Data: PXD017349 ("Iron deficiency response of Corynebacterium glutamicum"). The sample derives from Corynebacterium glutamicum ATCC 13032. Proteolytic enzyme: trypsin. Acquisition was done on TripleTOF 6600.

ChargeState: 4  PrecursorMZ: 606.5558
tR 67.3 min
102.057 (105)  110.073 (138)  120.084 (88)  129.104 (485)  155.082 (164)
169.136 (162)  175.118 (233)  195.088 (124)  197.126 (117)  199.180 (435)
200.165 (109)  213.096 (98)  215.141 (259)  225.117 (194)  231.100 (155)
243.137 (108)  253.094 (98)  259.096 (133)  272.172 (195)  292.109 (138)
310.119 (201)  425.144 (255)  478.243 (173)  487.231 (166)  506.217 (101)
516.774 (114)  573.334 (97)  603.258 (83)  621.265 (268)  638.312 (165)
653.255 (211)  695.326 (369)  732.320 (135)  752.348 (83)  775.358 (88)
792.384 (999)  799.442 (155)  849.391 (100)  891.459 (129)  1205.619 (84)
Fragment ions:
m/z 175.118: y1 +R
m/z 638.312: y5
m/z 695.326: y6 +G
m/z 792.384: y7 +P
m/z 891.459: y8 +V
m/z 1205.619: y11 +DAK
m/z 775.358: y7-NH3
m/z 199.180: a2
m/z 425.144: int DGHD
m/z 487.231: int PGFGQ
m/z 621.265: int PVDGHD
m/z 110.073: imm. H
Ranking:
1. LLEEPVDGHDIDAKVPGFGQMR (probable)
Molecular formula: C106H167N29O34S
Precursor error: -0.4 ppm
From protein: Uncharacterized Zn-ribbon-containing protein involved in phosphonate metabolism (Cgl1063, Q8NRI5)
Position in protein: 84-105
Species: Corynebacterium glutamicum
Observed mass: 2422.194 Da